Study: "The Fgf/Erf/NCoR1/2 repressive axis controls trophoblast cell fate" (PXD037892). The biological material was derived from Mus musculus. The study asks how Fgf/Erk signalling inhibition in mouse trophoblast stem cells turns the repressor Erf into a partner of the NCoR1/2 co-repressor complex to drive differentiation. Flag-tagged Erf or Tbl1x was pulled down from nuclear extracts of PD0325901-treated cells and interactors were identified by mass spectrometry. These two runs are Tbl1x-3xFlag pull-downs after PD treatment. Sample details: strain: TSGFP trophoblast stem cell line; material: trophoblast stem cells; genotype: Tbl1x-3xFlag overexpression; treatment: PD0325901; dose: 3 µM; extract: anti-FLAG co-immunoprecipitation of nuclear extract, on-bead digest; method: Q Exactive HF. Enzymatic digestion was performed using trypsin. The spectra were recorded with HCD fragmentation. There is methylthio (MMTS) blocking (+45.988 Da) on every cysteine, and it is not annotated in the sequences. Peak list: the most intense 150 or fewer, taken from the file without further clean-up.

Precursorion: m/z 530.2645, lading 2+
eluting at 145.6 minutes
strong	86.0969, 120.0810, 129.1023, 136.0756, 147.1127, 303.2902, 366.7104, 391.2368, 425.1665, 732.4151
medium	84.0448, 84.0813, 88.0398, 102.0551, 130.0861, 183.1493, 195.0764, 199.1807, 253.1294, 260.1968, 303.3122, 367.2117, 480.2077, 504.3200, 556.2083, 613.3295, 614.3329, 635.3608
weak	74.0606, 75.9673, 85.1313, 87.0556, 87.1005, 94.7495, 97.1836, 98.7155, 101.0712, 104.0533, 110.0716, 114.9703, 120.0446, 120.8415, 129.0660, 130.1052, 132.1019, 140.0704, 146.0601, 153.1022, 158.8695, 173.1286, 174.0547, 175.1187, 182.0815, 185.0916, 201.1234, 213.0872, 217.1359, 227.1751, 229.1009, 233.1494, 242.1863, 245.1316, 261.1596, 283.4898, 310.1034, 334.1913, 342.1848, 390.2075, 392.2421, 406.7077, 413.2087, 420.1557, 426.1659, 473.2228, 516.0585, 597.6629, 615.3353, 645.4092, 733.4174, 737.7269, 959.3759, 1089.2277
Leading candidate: (-17.03)-QTDPMIMLK, 99%
Explained intensity: 63%
Bond coverage: 7 of 8
From protein: WD40 repeat-containing protein SMU1 (Smu1, Q3UKJ7)
Taxon: Mus musculus
Observed mass: 1058.514 Da
Order not shown by the fragments: Q1-T2
Identified fragments: 86.0969 (immonium L/I) | 366.7104 (y6^2) | 425.1665 (b4) | 147.1127 (y1) | 391.2368 (y3) | 129.1023 (y1-18) | 732.4151 (y6) | 195.0764 (b2-18) | 504.3200 (y4) | 84.0813 (immonium K-17) | 260.1968 (y2) | 635.3608 (y5) | 130.0861 (y1-17) | 88.0398 (immonium D) | 84.0448 (a1) | 556.2083 (b5) | 367.2117 (y6^2 13C) | 185.0916 (a2) | 245.1316 (int(MI)) | 104.0533 (immonium M) | 217.1359 (int(MI-28)) | 74.0606 (immonium T) | 229.1009 (int(PM)) | 213.0872 (b2) | 473.2228 (int(PMIM)) | 426.1659 (b4 13C) | 342.1848 (int(PMI)) | 101.0712 (immonium Q) | 310.1034 (b3-18) | 733.4174 (y6 13C) | 242.1863 (y2-18) | 87.1005 (immonium L/I 13C) | 130.1052 (y1-18 13C) | 392.2421 (y3 13C)